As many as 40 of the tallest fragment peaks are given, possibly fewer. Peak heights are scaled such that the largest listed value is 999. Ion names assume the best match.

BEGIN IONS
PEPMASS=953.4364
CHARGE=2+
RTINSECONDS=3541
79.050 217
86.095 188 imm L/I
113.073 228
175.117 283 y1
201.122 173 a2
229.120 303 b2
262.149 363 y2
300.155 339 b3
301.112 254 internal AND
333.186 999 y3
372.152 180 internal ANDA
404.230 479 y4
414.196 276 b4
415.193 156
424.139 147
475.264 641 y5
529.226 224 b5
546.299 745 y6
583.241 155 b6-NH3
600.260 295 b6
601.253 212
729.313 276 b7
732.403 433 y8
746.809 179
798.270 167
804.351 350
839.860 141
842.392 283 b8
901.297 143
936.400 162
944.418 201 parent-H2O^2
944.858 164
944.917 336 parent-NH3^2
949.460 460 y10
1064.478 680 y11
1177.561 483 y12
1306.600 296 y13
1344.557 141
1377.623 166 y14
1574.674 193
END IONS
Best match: DLANDAELDGC[+57.0215]SVAAAASR (confidence 0.99)
Monoisotopic mass: 1904.8534 Da | Precursor error: +2.5 ppm | Order not shown by the fragments: D1-L2, G10-C11, S12-V13

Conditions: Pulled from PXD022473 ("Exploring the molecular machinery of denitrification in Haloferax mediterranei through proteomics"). Derived from Haloferax mediterranei ATCC 33500. Sample conditions: strain: R-4 (ATCC 33500); material: membrane fraction (detergent micelles); genotype: wild type; treatment: anaerobic with 50 mM nitrate (denitrifying); time: 6 days anaerobic incubation; medium: 20% salt water with 0.5% yeast extract; extract: Triton X-100 solubilised membrane proteins; method: reversed-phase peptide LC, positive ESI QTOF, Auto MS/MS. Cleaved with trypsin. Acquired with CID fragmentation.